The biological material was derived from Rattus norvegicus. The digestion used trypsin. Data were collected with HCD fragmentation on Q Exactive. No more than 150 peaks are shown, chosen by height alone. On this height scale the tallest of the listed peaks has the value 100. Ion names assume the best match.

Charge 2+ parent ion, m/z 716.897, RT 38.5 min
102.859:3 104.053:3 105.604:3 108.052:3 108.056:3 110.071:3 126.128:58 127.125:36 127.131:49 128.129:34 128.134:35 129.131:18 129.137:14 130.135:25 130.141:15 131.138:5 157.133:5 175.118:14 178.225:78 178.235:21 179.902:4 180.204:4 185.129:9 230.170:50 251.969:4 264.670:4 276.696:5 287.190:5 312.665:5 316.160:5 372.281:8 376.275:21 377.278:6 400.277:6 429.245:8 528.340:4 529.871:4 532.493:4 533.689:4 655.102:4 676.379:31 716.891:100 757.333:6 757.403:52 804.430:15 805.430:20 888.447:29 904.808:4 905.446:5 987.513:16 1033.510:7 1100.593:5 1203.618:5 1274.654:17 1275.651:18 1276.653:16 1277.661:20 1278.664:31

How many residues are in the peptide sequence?
The peptide is 11 residues long.

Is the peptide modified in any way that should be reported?
Yes, it carries a TMT 6/10/11-plex tag on the N-terminus.

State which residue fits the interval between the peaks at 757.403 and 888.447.
For a gap of 131.044, the match is methionine (M), with residue mass 131.040.

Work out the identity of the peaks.
y1: 175.118
y6: 676.379
y8: 905.446
y9: 1033.510
b1: 287.190
b2: 400.277
b3: 528.340
b5: 757.403
b6: 888.447
b7: 987.513
b8: 1100.593
y3-NH3: 316.160
y4-NH3: 429.245
a2: 372.281
parent++: 716.891
imm M: 104.053
tag ion: 230.170
reporter: 126.128
reporter: 127.125
reporter: 127.131
reporter: 128.129
reporter: 128.134
reporter: 129.131
reporter: 129.137
reporter: 130.135
reporter: 130.141
reporter: 131.138

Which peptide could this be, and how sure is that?
[TMT6plex]-GLQNDMVLGTR
Match probability: 90%

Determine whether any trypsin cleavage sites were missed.
Missed sites: 0.